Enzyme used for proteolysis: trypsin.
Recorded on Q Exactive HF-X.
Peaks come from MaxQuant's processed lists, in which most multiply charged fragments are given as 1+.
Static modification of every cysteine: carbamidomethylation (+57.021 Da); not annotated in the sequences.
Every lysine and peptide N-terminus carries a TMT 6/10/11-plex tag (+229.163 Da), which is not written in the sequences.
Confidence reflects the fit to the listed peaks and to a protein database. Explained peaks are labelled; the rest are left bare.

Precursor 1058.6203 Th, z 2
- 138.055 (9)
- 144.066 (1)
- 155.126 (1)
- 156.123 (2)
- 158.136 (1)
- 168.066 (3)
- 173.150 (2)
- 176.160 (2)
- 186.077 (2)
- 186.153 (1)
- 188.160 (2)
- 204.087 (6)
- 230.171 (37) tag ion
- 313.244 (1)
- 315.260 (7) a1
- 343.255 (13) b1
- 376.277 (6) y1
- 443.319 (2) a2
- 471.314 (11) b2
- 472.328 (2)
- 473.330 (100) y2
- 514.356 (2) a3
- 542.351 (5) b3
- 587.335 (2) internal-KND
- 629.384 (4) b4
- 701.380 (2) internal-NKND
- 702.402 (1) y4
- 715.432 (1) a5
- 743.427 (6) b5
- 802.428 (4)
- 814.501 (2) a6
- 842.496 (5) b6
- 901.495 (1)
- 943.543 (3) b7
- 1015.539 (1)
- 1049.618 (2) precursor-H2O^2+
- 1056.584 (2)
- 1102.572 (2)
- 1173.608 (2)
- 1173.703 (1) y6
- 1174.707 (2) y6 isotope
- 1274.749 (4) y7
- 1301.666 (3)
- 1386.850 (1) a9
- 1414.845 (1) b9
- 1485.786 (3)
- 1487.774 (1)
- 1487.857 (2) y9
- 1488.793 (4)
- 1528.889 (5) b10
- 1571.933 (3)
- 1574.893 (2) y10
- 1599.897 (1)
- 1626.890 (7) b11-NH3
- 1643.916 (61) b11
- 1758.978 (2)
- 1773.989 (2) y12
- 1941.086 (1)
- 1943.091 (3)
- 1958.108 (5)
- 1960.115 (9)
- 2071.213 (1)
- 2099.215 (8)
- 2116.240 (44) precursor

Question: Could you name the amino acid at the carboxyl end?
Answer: It is lysine (K).

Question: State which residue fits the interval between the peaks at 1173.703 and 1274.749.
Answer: With a residue mass of 101.048, threonine (T) matches the gap of 101.046.

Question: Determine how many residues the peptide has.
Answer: Number of residues: 13.

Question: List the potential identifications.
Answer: LQASNVTNKNDPK - 99%

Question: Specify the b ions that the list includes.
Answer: b1, b2, b3, b4, b5, b6, b7, b9, b10 and b11.